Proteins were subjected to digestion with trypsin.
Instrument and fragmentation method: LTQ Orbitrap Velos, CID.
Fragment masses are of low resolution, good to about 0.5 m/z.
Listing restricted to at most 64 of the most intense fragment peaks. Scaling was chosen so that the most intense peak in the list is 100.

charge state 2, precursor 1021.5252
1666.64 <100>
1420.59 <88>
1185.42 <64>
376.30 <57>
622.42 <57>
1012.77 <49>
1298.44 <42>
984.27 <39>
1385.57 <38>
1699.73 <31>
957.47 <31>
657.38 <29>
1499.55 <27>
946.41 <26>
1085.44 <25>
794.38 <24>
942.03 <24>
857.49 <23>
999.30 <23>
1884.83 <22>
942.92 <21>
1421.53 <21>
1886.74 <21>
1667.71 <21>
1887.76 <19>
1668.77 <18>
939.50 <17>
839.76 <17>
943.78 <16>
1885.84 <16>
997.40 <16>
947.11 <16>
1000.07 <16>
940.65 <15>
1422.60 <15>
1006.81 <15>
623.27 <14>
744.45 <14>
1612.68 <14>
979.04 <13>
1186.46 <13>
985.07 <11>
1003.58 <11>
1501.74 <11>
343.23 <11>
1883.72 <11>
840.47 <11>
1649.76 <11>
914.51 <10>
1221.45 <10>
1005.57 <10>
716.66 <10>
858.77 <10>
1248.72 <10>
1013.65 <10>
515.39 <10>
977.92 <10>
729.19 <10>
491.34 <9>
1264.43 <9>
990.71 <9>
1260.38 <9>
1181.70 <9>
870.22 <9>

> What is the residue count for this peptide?
Its length is 13 residues.

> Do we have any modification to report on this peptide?
Yes - a TMT 6/10/11-plex tag on the N-terminus, N-ethylmaleimide on C7 and a TMT 6/10/11-plex tag on K13.

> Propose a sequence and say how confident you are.
* [+229.1629]-ISLNSLC[+125.0477]YGDMDK[+229.1629] (confidence 99%)

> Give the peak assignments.
376.30 -> y1, 491.34 -> y2, 622.42 -> y3, 794.38 -> y5, 957.47 -> y6, 1185.42 -> y7, 1298.44 -> y8, 1385.57 -> y9, 1499.55 -> y10, 1612.68 -> y11, 1699.73 -> y12, 343.23 -> b1, 657.38 -> b4, 744.45 -> b5, 857.49 -> b6, 1085.44 -> b7, 1248.72 -> b8, 1420.59 -> b10, 1666.64 -> b12, 840.47 -> b6-NH3, 1649.76 -> b12-NH3, 515.39 -> a3, 1012.77 -> precursor-H2O 2+, 623.27 -> y3 iso1, 1186.46 -> y7 iso1, 1421.53 -> b10 iso1, 1667.71 -> b12 iso1

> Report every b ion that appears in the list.
b1, b4, b5, b6, b7, b8, b10 and b12.

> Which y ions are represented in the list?
y1, y2, y3, y5, y6, y7, y8, y9, y10, y11 and y12.

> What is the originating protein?
Copine-3 (Cpne3, Q8BT60), residues 196 to 208.